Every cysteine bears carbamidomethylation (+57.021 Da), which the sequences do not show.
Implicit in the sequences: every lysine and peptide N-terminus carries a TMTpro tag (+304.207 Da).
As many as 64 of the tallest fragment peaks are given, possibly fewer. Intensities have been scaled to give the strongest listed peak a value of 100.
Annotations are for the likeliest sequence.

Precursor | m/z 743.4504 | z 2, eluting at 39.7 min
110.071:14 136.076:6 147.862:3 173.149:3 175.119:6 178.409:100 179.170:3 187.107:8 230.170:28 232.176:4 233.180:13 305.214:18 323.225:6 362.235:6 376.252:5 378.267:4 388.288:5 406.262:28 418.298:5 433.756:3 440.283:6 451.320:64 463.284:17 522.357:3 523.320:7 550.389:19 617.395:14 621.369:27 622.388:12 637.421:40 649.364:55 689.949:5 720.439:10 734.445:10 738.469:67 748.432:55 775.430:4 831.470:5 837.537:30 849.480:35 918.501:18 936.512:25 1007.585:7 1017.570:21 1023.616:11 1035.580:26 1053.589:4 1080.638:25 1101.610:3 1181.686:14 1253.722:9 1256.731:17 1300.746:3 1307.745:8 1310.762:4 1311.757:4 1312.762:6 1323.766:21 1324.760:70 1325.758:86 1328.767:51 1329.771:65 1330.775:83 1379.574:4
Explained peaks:
451.32,y1 +K
550.39,y2 +V
637.42,y3 +S
738.47,y4 +T
837.54,y5 +V
1023.62,y6 +W
1080.64,y7 +G
406.26,b1 +T
463.28,b2 +G
649.36,b3 +W
748.43,b4 +V
849.48,b5 +T
936.51,b6 +S
1035.58,b7 +V
831.47,b5-H2O
918.50,b6-H2O
1017.57,b7-H2O
378.27,a1
621.37,a3
720.44,a4
1007.59,a7
734.45,p-H2O²⁺
187.11,internal SV
305.21,cleaved tag
Top hit: TGWVTSVK
Confidence: 99%
Bond coverage: 7 of 7; Species: Homo sapiens; Observed mass: 1484.886 Da; Specificity: one end was not made by the enzyme

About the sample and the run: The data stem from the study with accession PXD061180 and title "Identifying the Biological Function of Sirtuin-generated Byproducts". Origin (species): Homo sapiens. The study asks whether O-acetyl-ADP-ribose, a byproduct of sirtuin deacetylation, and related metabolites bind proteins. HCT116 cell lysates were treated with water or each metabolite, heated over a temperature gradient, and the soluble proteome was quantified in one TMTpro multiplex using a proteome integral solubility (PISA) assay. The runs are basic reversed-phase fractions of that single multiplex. Experimental condition: strain: HCT116; material: cell lysate; extract: soluble fraction after 48-58 °C heat gradient; multiplexed treatments: water control, O-acetyl-ADP-ribose, ADP-ribose, nicotinamide, NAD, AMP (1 mM each). The protease here was trypsin. Measured on Orbitrap Fusion Lumos (HCD).